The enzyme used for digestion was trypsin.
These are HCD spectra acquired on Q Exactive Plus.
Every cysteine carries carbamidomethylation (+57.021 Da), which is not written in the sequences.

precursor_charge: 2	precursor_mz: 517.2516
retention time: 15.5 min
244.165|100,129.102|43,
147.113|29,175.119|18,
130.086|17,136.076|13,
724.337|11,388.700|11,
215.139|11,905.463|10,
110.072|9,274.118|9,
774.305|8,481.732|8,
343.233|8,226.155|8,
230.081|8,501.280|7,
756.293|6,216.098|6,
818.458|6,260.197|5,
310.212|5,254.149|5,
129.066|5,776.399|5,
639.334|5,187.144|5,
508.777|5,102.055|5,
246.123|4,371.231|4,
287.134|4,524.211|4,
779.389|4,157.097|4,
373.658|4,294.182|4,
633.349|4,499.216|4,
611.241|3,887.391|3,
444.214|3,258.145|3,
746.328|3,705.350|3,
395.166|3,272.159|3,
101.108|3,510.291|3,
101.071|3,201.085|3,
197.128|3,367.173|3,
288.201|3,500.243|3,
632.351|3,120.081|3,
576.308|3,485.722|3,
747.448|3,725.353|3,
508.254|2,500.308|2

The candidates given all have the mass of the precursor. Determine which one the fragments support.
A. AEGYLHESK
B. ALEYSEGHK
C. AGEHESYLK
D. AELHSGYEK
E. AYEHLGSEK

The answer is C.

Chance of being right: 99%
Interpreted peaks: 129.102 is y1-H2O, 147.113 is y1, 130.086 is y1-NH3, 136.076 is imm Y, 388.700 is y6++, 110.072 is imm H, 774.305 is b7, 481.732 is y8++, 756.293 is b7-H2O, 260.197 is y2, 129.066 is b2, 776.399 is y6, 639.334 is y5, 102.055 is imm E, 524.211 is b5, 611.241 is b6, 887.391 is b8, 444.214 is y7-H2O++, 395.166 is b4, 101.108 is imm K, 510.291 is y4, 101.071 is a2, 367.173 is a4